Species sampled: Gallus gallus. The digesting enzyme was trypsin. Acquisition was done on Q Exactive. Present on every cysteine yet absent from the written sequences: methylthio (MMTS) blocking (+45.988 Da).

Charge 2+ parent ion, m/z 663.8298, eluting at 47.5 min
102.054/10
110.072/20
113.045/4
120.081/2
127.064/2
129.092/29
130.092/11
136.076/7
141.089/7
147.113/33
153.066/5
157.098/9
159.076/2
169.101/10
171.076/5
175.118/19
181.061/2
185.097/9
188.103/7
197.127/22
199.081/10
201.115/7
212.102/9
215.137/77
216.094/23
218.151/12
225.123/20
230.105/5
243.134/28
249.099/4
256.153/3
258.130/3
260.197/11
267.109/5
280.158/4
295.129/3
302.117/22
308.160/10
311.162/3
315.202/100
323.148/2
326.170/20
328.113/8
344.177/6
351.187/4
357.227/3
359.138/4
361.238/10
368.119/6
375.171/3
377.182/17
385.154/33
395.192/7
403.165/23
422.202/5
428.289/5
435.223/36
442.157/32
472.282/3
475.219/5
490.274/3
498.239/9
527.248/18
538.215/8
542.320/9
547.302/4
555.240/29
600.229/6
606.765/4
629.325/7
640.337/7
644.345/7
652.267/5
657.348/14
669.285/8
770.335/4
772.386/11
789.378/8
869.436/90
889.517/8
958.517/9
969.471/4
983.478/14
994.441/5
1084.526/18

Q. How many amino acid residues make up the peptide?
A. 12 residues long.

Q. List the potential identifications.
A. ELTNPDDNIPAK (99%)

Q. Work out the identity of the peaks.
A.
| m/z | ion |
|---|---|
| 102.054 | a1 |
| 147.113 | y1 |
| 212.102 | internal NP |
| 215.137 | a2 |
| 218.151 | y2 |
| 225.123 | b2-H2O |
| 243.134 | b2 |
| 315.202 | y3 |
| 326.170 | b3-H2O |
| 328.113 | internal PDD |
| 344.177 | b3 |
| 428.289 | y4 |
| 435.223 | y8++ |
| 442.157 | internal NPDD |
| 542.320 | y5 |
| 555.240 | internal PDDNI |
| 640.337 | y6-NH3 |
| 657.348 | y6 |
| 772.386 | y7 |
| 869.436 | y8 |
| 983.478 | y9 |
| 994.441 | b9-H2O |
| 1084.526 | y10 |

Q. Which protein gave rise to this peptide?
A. DNA topoisomerase I (P79994), residues 605 to 616; it is shared, with other genes numbering 1.

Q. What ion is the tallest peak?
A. That's y3 at m/z 315.202, in other words the last 3 residues (PAK), charge 1+.